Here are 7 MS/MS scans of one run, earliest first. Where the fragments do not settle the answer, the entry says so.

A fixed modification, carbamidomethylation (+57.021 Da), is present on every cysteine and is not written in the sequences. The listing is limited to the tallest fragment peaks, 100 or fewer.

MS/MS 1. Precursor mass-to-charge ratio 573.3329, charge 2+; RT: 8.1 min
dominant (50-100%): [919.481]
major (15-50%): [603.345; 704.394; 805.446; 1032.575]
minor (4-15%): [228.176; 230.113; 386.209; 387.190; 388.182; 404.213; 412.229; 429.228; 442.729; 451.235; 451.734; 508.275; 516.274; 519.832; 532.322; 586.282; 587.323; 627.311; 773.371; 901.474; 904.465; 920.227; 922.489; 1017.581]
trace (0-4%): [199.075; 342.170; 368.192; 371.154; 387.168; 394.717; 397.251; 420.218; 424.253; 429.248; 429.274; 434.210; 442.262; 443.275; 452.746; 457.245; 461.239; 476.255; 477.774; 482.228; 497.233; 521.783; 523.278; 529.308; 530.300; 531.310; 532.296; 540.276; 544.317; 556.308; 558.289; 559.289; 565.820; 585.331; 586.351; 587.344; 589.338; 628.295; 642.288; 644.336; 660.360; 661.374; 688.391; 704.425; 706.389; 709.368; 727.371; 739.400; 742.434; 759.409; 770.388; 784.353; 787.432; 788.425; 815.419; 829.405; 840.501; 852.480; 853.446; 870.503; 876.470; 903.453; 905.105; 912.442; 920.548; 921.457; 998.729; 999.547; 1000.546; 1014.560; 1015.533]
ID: LINTTAKQEK
Estimated confidence: 0.99
Elemental formula: C49H88N14O17 | Precursor error: +5.3 ppm | Cleavages seen: 8 of 9 | Order not shown by the fragments: A6-K7
Fragment matches: 404.21 y3; 603.35 y5; 704.39 y6; 805.45 y7; 919.48 y8; 1032.58 y9; 442.26 b4; 742.43 b7; 870.50 b8; 999.55 b9; 386.21 y3-H2O; 387.19 y3-NH3; 585.33 y5-H2O; 787.43 y7-H2O; 788.43 y7-NH3; 394.72 y7-NH3++; 901.47 y8-H2O; 451.24 y8-H2O++; 451.73 y8-NH3++; 1014.56 y9-H2O; 1015.53 y9-NH3; 508.28 y9-NH3++; 424.25 b4-H2O; 388.18 internal-NTTA; 429.25 internal-TAKQ

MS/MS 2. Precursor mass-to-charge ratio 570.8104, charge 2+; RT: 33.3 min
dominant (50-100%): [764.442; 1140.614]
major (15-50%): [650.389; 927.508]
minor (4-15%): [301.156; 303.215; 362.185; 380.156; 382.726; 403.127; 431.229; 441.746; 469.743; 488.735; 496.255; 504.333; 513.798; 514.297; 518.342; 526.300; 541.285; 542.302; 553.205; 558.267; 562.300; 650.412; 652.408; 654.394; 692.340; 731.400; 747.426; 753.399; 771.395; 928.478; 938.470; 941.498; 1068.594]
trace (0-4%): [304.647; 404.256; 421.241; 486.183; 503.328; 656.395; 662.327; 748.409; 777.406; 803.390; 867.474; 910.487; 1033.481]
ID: GGVYNFVTKR
Estimated confidence: 0.99
Elemental formula: C52H81N15O14 | Precursor error: -2.2 ppm | Cleavages seen: 5 of 9 | Order not shown by the fragments: G2-V3, N5-F6, V7-T8, K9-R10
Fragment matches: 303.22 y2; 503.33 y4; 764.44 y6; 382.73 y6++; 927.51 y7; 542.30 y9++; 910.49 y7-NH3; 562.30 prec-NH3++; 1140.61 prec

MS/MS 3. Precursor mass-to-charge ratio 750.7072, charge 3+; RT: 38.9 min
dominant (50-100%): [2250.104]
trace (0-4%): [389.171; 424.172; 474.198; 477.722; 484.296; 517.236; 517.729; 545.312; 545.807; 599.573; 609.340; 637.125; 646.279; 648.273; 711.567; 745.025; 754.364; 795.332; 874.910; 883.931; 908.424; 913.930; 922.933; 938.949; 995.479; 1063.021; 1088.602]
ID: DRDSATNSVSEPFVKDQINK
Estimated confidence: 0.90
Elemental formula: C94H152N28O36 | Precursor error: +3.3 ppm | Cleavages seen: 8 of 19 | Order not shown by the fragments: D1-S4, A5-T6, N7-S8, V9-S10, P12-D16, N19-K20
Fragment matches: 1088.60 y9; 609.34 y10++; 474.20 b4; 646.28 b6; 424.17 b8++; 517.24 b10++; 874.91 b16++; 938.95 b17++; 995.48 b18++; 745.03 prec-NH3+++; 2250.10 prec

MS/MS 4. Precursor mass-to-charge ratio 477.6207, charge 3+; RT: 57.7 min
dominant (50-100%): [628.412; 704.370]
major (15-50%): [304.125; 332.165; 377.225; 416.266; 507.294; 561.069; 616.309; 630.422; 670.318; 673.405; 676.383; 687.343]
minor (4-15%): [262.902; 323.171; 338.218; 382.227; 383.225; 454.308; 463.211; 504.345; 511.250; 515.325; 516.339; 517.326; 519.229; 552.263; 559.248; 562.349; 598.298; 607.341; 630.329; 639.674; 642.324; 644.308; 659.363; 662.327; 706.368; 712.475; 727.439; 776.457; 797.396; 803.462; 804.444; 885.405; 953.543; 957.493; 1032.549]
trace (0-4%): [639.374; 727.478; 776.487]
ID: KLNYNAVIVQIR
Estimated confidence: 0.90
Elemental formula: C65H111N19O17 | Precursor error: -0.2 ppm | Cleavages seen: 4 of 11 | Order not shown by the fragments: K1-A6, Q10-R12
Fragment matches: 416.27 y3; 515.33 y4; 628.41 y5; 727.48 y6; 704.37 b6; 338.22 b3-H2O; 616.31 b5-NH3; 687.34 b6-NH3

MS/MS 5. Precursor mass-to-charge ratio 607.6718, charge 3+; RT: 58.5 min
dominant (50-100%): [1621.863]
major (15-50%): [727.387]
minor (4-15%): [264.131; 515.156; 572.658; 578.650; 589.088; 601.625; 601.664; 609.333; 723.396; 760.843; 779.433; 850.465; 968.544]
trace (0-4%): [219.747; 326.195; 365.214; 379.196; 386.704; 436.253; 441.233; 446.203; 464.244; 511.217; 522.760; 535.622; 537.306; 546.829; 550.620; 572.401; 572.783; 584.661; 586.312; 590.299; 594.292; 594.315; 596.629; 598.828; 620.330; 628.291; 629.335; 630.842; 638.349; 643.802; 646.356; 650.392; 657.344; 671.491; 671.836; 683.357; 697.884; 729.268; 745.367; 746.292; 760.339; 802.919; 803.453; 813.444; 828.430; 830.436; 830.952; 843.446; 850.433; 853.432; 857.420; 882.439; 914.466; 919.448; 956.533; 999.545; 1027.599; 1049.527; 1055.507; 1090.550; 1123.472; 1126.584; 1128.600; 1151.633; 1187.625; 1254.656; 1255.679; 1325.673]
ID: AKPAAQKEFAELTAFAK
Estimated confidence: 0.99
Elemental formula: C84H133N21O24 | Precursor error: +5.7 ppm | Cleavages seen: 10 of 16 | Order not shown by the fragments: A1-K2, P3-A4, A5-Q6, E8-F9, F15-K17
Fragment matches: 365.21 y3; 436.25 y4; 537.31 y5; 650.39 y6; 779.43 y7; 850.47 y8; 1126.58 y10; 1254.66 y11; 727.39 y13++; 1621.86 y15; 586.31 b11++; 683.36 y12-NH3++; 802.92 y15-NH3++; 601.66 prec-H2O+++

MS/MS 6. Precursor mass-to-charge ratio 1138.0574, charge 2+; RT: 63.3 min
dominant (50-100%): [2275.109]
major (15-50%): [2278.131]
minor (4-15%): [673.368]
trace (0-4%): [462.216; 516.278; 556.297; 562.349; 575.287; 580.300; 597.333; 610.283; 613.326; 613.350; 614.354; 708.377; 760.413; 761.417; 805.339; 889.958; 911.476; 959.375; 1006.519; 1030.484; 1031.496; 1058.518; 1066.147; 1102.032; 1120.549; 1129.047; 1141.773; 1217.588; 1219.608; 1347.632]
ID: FGGAQLVQQEPDASSFPNGGIR
Estimated confidence: 0.60
Not ruled out: another sequence or form (prob. 0.40)
Fragment matches: 613.35 y6; 760.41 y7; 1120.55 y11; 1217.59 y12; 673.37 b7; 1058.52 b10; 556.30 b6-H2O; 911.48 b9-H2O; 1129.05 prec-H2O++; 2275.11 prec

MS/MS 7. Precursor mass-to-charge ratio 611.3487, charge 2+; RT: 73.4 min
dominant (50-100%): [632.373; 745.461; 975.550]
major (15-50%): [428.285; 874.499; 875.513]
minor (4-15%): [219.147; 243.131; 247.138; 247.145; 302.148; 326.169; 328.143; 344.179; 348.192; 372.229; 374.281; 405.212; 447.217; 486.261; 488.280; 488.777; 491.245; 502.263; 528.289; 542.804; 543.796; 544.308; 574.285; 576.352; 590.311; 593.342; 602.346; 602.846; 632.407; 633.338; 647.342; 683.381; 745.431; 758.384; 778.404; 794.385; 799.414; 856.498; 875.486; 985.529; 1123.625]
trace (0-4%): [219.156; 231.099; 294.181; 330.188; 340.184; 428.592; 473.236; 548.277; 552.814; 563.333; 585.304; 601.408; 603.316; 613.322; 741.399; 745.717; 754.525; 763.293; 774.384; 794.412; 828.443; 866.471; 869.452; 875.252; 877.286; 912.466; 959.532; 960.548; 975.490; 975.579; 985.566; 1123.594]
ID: LFSEIGMRIR
Estimated confidence: 0.55
Not ruled out: another sequence or form (prob. 0.45)
Fragment matches: 632.37 y5; 745.46 y6; 874.50 y7; 348.19 b3; 590.31 b5; 647.34 b6; 856.50 y7-H2O; 330.19 b3-H2O; 602.35 prec-H2O++; 602.85 prec-H2O++ 13C

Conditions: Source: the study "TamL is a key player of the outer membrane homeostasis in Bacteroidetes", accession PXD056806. Material from Flavobacterium johnsoniae was analysed. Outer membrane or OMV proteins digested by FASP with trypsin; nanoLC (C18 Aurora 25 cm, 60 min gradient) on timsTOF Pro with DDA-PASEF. Experimental condition: medium: CYE medium. Protein digestion was performed with trypsin. Source instrument: timsTOF Pro.